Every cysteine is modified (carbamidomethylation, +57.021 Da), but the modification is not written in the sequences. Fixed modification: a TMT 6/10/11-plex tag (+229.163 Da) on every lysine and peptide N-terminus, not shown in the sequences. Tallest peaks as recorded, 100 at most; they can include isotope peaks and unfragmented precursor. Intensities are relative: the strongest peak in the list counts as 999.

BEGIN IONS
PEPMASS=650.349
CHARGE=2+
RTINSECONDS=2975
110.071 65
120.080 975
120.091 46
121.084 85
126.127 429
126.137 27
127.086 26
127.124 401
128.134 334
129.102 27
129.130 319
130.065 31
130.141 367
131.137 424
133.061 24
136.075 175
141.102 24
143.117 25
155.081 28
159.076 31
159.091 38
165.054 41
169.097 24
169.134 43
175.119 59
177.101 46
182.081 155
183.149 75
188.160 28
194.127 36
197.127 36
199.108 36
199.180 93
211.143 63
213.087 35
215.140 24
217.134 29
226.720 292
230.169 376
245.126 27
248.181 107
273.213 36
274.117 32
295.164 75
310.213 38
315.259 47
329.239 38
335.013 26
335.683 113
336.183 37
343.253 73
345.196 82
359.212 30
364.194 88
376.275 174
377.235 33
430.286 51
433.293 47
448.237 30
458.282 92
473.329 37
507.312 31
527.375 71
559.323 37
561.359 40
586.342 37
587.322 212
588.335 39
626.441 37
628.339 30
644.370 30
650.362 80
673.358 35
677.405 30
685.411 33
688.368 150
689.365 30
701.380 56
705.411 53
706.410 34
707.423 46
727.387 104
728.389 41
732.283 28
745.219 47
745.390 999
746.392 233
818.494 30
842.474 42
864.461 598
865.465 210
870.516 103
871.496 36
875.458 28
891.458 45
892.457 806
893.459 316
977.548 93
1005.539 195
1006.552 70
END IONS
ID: DLETGFLLY
Confidence: 90%
Not ruled out: -
Modifications: only the fixed ones
Calculated monoisotopic mass: 1298.6961 Da
Share of listed intensity explained: 71%
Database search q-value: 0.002
Precursor neutral mass: 1298.683 Da
Order not fixed by the main ion series: none
Interpreted peaks:
* 182.081 = y1
* 295.164 = y2
* 345.196 = b1
* 458.282 = b2
* 587.322 = b3
* 688.368 = b4
* 745.390 = b5
* 892.457 = b6
* 1005.539 = b7
* 430.286 = a2
* 559.323 = a3
* 864.461 = a6
* 977.548 = a7
* 650.362 = precursor++
* 159.076 = int TG
* 120.080 = imm. F
* 136.075 = imm. Y
* 230.169 = tag ion
* 126.127 = reporter
* 127.124 = reporter
* 128.134 = reporter
* 129.130 = reporter
* 130.141 = reporter
* 131.137 = reporter
* 121.084 = imm. F M+1
* 588.335 = b3 M+1
* 689.365 = b4 M+1
* 746.392 = b5 M+1
* 865.465 = a6 M+1
* 893.459 = b6 M+1
* 1006.552 = b7 M+1

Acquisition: The sample was prepared from Arabidopsis thaliana. Cleaved with trypsin. The measurements used Q Exactive as the mass spectrometer and HCD for fragmentation.